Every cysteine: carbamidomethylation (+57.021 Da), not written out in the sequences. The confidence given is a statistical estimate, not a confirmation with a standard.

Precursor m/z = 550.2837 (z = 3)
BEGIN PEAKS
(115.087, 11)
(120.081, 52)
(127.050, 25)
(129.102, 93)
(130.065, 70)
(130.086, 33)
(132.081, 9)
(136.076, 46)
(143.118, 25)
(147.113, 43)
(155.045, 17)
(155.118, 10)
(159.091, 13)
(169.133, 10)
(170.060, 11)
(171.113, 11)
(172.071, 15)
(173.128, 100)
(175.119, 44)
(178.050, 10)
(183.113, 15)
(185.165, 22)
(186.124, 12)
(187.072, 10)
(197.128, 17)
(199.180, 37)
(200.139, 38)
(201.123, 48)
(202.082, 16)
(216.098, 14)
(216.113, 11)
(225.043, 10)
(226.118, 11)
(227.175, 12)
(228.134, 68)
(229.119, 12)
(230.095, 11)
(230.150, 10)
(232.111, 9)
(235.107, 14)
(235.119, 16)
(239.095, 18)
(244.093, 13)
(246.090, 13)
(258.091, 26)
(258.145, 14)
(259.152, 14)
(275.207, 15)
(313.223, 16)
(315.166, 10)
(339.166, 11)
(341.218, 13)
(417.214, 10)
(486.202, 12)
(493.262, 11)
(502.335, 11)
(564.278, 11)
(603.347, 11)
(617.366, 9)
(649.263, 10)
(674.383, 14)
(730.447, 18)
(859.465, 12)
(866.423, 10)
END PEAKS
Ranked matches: {"GNPCVEYVLDKNLK": 0.90}
PTMs: only the fixed ones
Theoretical neutral mass: 1647.8290 Da
Error: +0.1 ppm
Share of listed intensity explained: 22%
Bonds covered: 5 of 13
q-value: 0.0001
From protein: UDP-N-acetylmuramate--L-alanyl-gamma-D-glutamyl-meso-2,6-diaminoheptandioate ligase (mpl, B6EPV4)
Protein's organism: Aliivibrio salmonicida
Order not shown by the fragments: G1-N2, P3-V8, K11-L13
Identified fragments: 147.113 = y1 | 502.335 = y4 | 617.366 = y5 | 730.447 = y6 | 493.262 = y12 3+ | 172.071 = b2 | 129.102 = y1-H2O | 130.086 = y1-NH3 | 155.045 = b2-NH3 | 136.076 = immonium Y

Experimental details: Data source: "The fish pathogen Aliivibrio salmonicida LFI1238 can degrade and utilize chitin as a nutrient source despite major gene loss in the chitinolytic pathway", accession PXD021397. The biological source of the sample is Aliivibrio salmonicida LFI1238. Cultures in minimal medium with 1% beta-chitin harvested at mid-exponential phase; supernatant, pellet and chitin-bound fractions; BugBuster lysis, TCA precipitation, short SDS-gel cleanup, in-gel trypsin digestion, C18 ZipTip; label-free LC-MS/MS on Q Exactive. Recorded for this sample: strain: LFI1238; medium: minimal medium with 1% beta-chitin as sole carbon source; time: mid-exponential phase. Digest: trypsin. Fragmentation was carried out by HCD, with Q Exactive as the instrument.